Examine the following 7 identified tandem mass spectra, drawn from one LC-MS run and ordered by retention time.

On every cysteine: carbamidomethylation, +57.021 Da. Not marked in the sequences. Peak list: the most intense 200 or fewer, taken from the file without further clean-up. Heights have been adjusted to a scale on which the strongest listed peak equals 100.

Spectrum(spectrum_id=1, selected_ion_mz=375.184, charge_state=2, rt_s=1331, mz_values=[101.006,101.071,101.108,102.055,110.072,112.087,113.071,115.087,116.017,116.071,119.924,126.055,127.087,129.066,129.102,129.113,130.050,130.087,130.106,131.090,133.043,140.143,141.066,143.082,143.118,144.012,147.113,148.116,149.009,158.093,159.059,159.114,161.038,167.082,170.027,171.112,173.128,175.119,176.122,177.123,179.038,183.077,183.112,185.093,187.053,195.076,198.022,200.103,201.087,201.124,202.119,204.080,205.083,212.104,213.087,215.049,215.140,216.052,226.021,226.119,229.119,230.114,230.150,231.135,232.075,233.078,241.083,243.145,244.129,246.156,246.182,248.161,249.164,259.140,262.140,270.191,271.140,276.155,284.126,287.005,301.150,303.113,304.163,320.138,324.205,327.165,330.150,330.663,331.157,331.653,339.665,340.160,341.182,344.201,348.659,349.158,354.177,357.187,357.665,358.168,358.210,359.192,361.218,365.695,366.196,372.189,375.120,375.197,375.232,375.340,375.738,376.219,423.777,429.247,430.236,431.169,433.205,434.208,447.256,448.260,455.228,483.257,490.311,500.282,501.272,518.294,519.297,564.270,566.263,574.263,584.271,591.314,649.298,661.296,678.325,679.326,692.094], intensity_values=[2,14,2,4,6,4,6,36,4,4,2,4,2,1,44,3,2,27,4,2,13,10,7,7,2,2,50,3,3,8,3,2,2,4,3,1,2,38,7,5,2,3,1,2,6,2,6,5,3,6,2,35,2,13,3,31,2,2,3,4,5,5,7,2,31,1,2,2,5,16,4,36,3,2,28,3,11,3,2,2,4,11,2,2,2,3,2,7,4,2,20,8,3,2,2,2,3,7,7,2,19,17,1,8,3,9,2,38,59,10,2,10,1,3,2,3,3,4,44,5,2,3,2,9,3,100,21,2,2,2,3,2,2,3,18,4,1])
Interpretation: ACAAQTK (highly likely, 95%)
Backbone bonds with an ion: 5 of 6
From protein: 26S proteasome regulatory subunit 6A (PSMC3, P17980)
Neutral mass: 748.353 Da
What each peak is: 518.294 [y(5)], 147.113 [y(1)], 447.256 [y(4)], 129.102 [y(1)-H2O], 115.087 [int. AA-CO], 248.161 [y(2)], 204.080 [a(2)], 232.075 [b(2)], 130.087 [y(1)-NH3], 519.297 [y(5) iso1], 339.665 [y(6)^2], 358.210 [y(3)-H2O], 678.325 [y(6)], 359.192 [y(3)-NH3], 101.071 [Imm-Q], 133.043 [Imm-C(cam)], 212.104 [int. QT-H2O], 271.140 [int. AAQ], 303.113 [b(3)], 372.189 [int. AAQT], 500.282 [y(5)-H2O], 330.663 [y(6)-H2O^2], 230.150 [y(2)-H2O], 143.082 [int. AA], 200.103 [int. AQ], 448.260 [y(4) iso1], 230.114 [int. QT], 679.326 [y(6) iso1], 301.150 [int. AQT], 501.272 [y(5)-NH3], 429.247 [y(4)-H2O], 431.169 [int. CAAQ], 249.164 [y(2) iso1], 148.116 [y(1) iso1], 661.296 [y(6)-NH3], 131.090 [y(1)-NH3 iso1], 101.108 [Imm-K], 205.083 [a(2) iso1], 202.119 [int. QT-CO], 231.135 [y(2)-NH3], 233.078 [b(2) iso1]

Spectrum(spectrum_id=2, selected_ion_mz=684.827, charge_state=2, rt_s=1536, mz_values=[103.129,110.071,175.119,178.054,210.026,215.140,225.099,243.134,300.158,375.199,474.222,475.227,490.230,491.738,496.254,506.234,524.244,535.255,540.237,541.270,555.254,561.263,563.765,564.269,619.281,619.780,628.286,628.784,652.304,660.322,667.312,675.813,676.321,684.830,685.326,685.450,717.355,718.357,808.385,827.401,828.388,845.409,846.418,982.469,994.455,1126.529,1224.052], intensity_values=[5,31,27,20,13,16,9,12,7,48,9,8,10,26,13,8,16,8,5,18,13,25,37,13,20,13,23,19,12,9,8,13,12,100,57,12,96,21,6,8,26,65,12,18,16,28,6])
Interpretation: IEGSHQGVADAER (almost certain, 99%)
Backbone bonds with an ion: 11 of 12
Neutral mass: 1367.639 Da
What each peak is: 684.830 [precursor^2], 717.355 [y(7)], 845.409 [y(8)], 685.326 [precursor^2 iso1], 375.199 [y(3)], 563.765 [y(11)^2], 110.071 [Imm-H], 1126.529 [y(11)], 175.119 [y(1)], 491.738 [y(9)^2], 828.388 [y(8)-NH3], 561.263 [y(5)], 628.286 [y(12)^2], 718.357 [y(7) iso1], 619.281 [y(12)-H2O^2], 628.784 [y(12)^2 iso1], 982.469 [y(9)], 215.140 [a(2)], 524.244 [b(5)], 994.455 [b(10)], 496.254 [a(5)], 564.269 [y(11)^2 iso1], 555.254 [y(11)-NH3^2], 619.780 [y(12)-H2O^2 iso1], 675.813 [precursor-H2O^2], 652.304 [b(6)], 846.418 [y(8) iso1], 243.134 [b(2)], 490.230 [y(4)], 660.322 [y(6)], 225.099 [int. SH], 535.255 [y(10)^2], 827.401 [y(8)-H2O], 506.234 [b(5)-H2O], 300.158 [b(3)], 808.385 [b(8)]

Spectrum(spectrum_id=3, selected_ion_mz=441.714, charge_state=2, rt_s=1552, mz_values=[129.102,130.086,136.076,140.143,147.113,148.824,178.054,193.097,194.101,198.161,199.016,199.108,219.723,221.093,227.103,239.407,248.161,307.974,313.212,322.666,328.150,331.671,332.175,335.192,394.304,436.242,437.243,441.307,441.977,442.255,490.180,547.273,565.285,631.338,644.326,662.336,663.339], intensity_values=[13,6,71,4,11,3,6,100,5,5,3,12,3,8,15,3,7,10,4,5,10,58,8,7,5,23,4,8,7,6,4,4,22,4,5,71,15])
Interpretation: GYPETSTK (almost certain, 99%)
Backbone bonds with an ion: 6 of 7
Neutral mass: 881.413 Da
What each peak is: 193.097 [a(2)], 662.336 [y(6)], 136.076 [Imm-Y], 331.671 [y(6)^2], 436.242 [y(4)], 565.285 [y(5)], 227.103 [int. PE], 663.339 [y(6) iso1], 129.102 [y(1)-H2O], 199.108 [int. PE-CO], 147.113 [y(1)], 328.150 [int. PET], 332.175 [y(6)^2 iso1], 221.093 [b(2)], 335.192 [y(3)], 248.161 [y(2)], 130.086 [y(1)-NH3], 644.326 [y(6)-H2O], 322.666 [y(6)-H2O^2], 194.101 [a(2) iso1], 437.243 [y(4) iso1], 547.273 [y(5)-H2O]

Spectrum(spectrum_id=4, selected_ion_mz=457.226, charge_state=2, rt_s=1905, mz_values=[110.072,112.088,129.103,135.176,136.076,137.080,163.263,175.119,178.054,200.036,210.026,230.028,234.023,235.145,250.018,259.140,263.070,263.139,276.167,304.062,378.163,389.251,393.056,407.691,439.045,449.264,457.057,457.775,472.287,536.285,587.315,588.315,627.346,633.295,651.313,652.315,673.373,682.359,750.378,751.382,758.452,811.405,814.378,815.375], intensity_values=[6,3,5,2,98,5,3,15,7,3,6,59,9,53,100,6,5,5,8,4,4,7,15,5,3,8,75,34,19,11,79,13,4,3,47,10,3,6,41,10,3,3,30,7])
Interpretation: VYDM(ox)ITR (almost certain, 99%)
Backbone bonds with an ion: 6 of 6
Neutral mass: 912.437 Da
What each peak is: 136.076 [Imm-Y], 587.315 [y(5)-CH4SO], 235.145 [a(2)], 651.313 [y(5)], 750.378 [y(6)-CH4SO], 814.378 [y(6)], 472.287 [y(4)-CH4SO], 175.119 [y(1)], 588.315 [y(5)-CH4SO iso1], 536.285 [y(4)], 652.315 [y(5) iso1], 751.382 [y(6)-CH4SO iso1], 276.167 [y(2)], 389.251 [y(3)], 815.375 [y(6) iso1], 259.140 [y(2)-NH3], 137.080 [Imm-Y iso1], 263.139 [b(2)], 263.070 [int. DM(ox)], 407.691 [y(6)^2], 378.163 [b(3)], 633.295 [y(5)-H2O], 112.088 [Imm-R-NH3]

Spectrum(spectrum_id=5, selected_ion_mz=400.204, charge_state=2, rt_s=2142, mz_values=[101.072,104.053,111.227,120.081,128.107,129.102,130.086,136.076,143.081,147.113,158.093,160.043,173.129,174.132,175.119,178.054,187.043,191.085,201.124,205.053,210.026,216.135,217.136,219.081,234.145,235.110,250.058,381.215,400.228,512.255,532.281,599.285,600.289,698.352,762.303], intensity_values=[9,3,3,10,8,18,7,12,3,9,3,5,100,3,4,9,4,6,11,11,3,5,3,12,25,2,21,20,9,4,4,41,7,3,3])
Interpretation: TVSMFSK (almost certain, 99%)
Backbone bonds with an ion: 6 of 6
Neutral mass: 798.393 Da
What each peak is: 173.129 [a(2)], 599.285 [y(5)], 234.145 [y(2)], 381.215 [y(3)], 129.102 [y(1)-H2O], 219.081 [int. SM], 201.124 [b(2)], 120.081 [Imm-F], 147.113 [y(1)], 130.086 [y(1)-NH3], 600.289 [y(5) iso1], 191.085 [int. SM-CO], 216.135 [y(2)-H2O], 512.255 [y(4)], 104.053 [Imm-M], 698.352 [y(6)], 174.132 [a(2) iso1], 235.110 [int. FS]

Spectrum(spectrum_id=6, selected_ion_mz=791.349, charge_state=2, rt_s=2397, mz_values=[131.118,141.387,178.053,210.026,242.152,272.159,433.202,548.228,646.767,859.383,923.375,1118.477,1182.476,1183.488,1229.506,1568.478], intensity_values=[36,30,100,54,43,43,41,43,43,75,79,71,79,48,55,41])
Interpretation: SALQCVM(ox)EVDEER (highly likely, 90%)
Backbone bonds with an ion: 5 of 12
Neutral mass: 1580.683 Da
What each peak is: 923.375 [y(7)], 1182.476 [y(9)], 1118.477 [y(9)-CH4SO], 1183.488 [y(9) iso1], 272.159 [b(3)], 548.228 [y(4)], 646.767 [y(10)-H2O^2], 433.202 [y(3)]

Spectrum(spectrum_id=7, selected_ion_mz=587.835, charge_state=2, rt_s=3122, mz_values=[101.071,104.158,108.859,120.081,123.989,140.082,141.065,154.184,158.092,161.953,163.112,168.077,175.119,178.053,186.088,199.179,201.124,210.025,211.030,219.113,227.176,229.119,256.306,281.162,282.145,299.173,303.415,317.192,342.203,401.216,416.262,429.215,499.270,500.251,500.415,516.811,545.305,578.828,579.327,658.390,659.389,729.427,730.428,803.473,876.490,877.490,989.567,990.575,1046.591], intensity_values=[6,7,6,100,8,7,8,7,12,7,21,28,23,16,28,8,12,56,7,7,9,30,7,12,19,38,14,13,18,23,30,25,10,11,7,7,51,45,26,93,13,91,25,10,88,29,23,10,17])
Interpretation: QGLFALEVAAR (almost certain, 99%)
Backbone bonds with an ion: 9 of 10
Neutral mass: 1173.655 Da
What each peak is: 120.081 [Imm-F], 658.390 [y(6)], 729.427 [y(7)], 876.490 [y(8)], 545.305 [y(5)], 578.828 [precursor-H2O^2], 299.173 [b(3)], 229.119 [int. EV], 416.262 [y(4)], 877.490 [y(8) iso1], 186.088 [b(2)], 168.077 [b(2)-H2O], 579.327 [precursor-H2O^2 iso1], 730.428 [y(7) iso1], 429.215 [b(4)-NH3], 989.567 [y(9)], 175.119 [y(1)], 282.145 [b(3)-NH3], 342.203 [int. LEV], 1046.591 [y(10)], 659.389 [y(6) iso1], 317.192 [y(3)], 281.162 [b(3)-H2O], 158.092 [a(2)], 201.124 [int. EV-CO], 500.251 [b(5)-NH3], 990.575 [y(9) iso1], 499.270 [b(5)-H2O], 219.113 [int. FA], 101.071 [a(1)]

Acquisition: The protease here was trypsin. These are HCD spectra acquired on Q Exactive.